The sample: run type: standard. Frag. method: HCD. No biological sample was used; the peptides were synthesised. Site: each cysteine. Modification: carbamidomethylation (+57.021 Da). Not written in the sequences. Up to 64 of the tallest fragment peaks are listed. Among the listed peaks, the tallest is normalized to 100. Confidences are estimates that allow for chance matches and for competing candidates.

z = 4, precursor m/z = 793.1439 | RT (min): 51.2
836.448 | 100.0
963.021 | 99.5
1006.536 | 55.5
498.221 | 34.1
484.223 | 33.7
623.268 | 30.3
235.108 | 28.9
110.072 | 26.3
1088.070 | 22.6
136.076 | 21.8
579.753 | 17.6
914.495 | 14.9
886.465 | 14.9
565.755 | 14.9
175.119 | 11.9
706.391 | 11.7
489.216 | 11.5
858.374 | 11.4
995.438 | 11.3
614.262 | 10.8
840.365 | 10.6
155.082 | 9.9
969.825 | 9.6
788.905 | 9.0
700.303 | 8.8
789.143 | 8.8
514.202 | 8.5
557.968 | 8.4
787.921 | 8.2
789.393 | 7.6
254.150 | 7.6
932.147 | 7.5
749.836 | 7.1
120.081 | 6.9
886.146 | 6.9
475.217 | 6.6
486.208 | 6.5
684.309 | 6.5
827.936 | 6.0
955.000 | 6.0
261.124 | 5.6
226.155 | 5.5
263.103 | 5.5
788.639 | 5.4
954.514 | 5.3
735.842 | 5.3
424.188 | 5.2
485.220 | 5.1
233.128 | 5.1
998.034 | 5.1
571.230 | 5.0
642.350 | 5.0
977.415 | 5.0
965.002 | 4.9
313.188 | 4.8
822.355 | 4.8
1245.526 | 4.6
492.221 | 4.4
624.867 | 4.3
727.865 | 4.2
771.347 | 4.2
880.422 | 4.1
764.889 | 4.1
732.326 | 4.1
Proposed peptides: {"DFGGHGLSSHYSPGVPYYLQTFVSEIRR": 0.99}
Mods: none; Elemental formula: C145H209N39O42; Mass error: +1.5 ppm; Intensity explained: 79%; Observed mass: 3168.546 Da; Residues the ladder does not order: D1-F2, G3-H5, Y18-R27
Fragment matches:
836.448 | 100.0 [y13++]
963.021 | 99.5 [y16++]
1006.536 | 55.5 [y17++]
498.221 | 34.1 [b10++]
484.223 | 33.7 [n/a]
623.268 | 30.3 [b12++]
235.108 | 28.9 [a2+]
110.072 | 26.3 [H immonium]
1088.070 | 22.6 [y18++]
136.076 | 21.8 [Y immonium]
579.753 | 17.6 [b11++]
914.495 | 14.9 [y15++]
886.465 | 14.9 [n/a]
565.755 | 14.9 [n/a]
175.119 | 11.9 [y1+]
706.391 | 11.7 [y11++]
489.216 | 11.5 [b10-H2O++]
858.374 | 11.4 [b9+]
995.438 | 11.3 [b10+]
614.262 | 10.8 [b12-H2O++]
840.365 | 10.6 [b9-H2O+]
155.082 | 9.9 [internal-PG]
969.825 | 9.6 [y26+++]
788.905 | 9.0 [n/a]
700.303 | 8.8 [b14++]
789.143 | 8.8 [n/a]
514.202 | 8.5 [b5+]
557.968 | 8.4 [y13+++]
787.921 | 8.2 [y12++]
789.393 | 7.6 [n/a]
254.150 | 7.6 [internal-PGV]
932.147 | 7.5 [n/a]
749.836 | 7.1 [b15++]
120.081 | 6.9 [F immonium]
886.146 | 6.9 [n/a]
475.217 | 6.6 [n/a]
486.208 | 6.5 [a5+]
684.309 | 6.5 [b7+]
827.936 | 6.0 [y13-NH3++]
955.000 | 6.0 [n/a]
261.124 | 5.6 [internal-PY]
226.155 | 5.5 [n/a]
263.103 | 5.5 [b2+]
788.639 | 5.4 [precursor-H2O++++]
954.514 | 5.3 [y16-NH3++]
735.842 | 5.3 [n/a]
424.188 | 5.2 [internal-PYY]
485.220 | 5.1 [n/a]
233.128 | 5.1 [internal-PY-CO]
998.034 | 5.1 [n/a]
571.230 | 5.0 [b6+]
642.350 | 5.0 [y16+++]
977.415 | 5.0 [b10-H2O+]
965.002 | 4.9 [n/a]
313.188 | 4.8 [n/a]
822.355 | 4.8 [n/a]
1245.526 | 4.6 [b12+]
492.221 | 4.4 [n/a]
624.867 | 4.3 [n/a]
727.865 | 4.2 [n/a]
771.347 | 4.2 [b8+]
880.422 | 4.1 [n/a]
764.889 | 4.1 [n/a]
732.326 | 4.1 [n/a]